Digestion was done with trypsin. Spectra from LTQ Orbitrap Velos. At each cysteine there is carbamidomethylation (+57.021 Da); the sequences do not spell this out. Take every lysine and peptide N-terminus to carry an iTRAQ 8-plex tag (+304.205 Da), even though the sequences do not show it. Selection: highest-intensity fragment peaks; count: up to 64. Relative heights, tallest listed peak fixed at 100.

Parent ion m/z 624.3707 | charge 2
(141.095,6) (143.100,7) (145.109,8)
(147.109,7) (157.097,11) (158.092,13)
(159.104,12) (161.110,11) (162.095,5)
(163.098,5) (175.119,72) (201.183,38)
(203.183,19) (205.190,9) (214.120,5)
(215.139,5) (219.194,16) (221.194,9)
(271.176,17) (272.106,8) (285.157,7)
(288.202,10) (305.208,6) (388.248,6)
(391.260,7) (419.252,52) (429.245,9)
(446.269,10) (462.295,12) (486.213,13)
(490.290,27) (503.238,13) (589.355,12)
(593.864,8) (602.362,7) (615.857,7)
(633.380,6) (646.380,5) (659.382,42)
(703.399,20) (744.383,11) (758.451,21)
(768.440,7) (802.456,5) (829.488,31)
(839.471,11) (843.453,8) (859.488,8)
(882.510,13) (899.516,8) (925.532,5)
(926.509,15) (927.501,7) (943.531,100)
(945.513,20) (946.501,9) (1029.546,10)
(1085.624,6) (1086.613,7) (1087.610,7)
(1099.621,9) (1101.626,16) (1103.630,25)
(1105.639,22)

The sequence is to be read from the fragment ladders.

The precursor m/z of 624.3707 at charge 2+ translates to a neutral mass of 1246.727 Da.

y series, C-terminal residue first, counted from water plus a proton (19.018):
y1 175.119: +156.101 = R
y2 288.202: +113.083 = L/I
y4 446.269: +158.067 = a gap that could be A + S, or G + T
y? 602.362: +156.093 = a gap that could be R, or G + V
y? 659.382: +57.020 = G
y? 758.451: +99.069 = V
y? 829.488: +71.037 = A
Delta mass, final y ion to intact peptide (MH+): 418.25 = N with the terminal +304.21

The b-ion series, read from the N-terminus, with a start of 1.007 (one proton):
b1 419.252: +418.245 = N with the terminal +304.21
b2 490.290: +71.038 = A
b3 589.355: +99.065 = V
b4 646.380: +57.025 = G
b5 703.399: +57.019 = G
b? 859.488: +156.089 = a gap that could be R, or G + V
Between the last b ion and the whole peptide (MH+ - H2O): 370.24 = an unresolved gap

Between the cleavages of b 703.399 and y 446.269, by the precursor mass: 99.07 = V
Between the cleavages of b 859.488 and y 446.269, by the precursor mass: 57.02 = G
Between the cleavages of b 859.488 and y 288.202, by the precursor mass: 101.05 = T

The matched peptide is NAVGGVGTIR, calculated mass 1246.730 Da. Telling L from I takes more than these masses.

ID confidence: 99%
Identified fragments:
  175.12 y1 +R
  288.20 y2 +I
  446.27 y4 +GT
  602.36 y6 +GV
  659.38 y7 +G
  758.45 y8 +V
  829.49 y9 +A
  419.25 b1 +N
  490.29 b2 +A
  589.36 b3 +V
  646.38 b4 +G
  703.40 b5 +G
  859.49 b7 +VG
  158.09 y1-NH3
  271.18 y2-NH3
  429.25 y4-NH3
  391.26 a1
  462.30 a2
  615.86 precursor-NH3(2+)
  157.10 VG internal
  214.12 VGG internal
  215.14 TI internal
  285.16 AVGG internal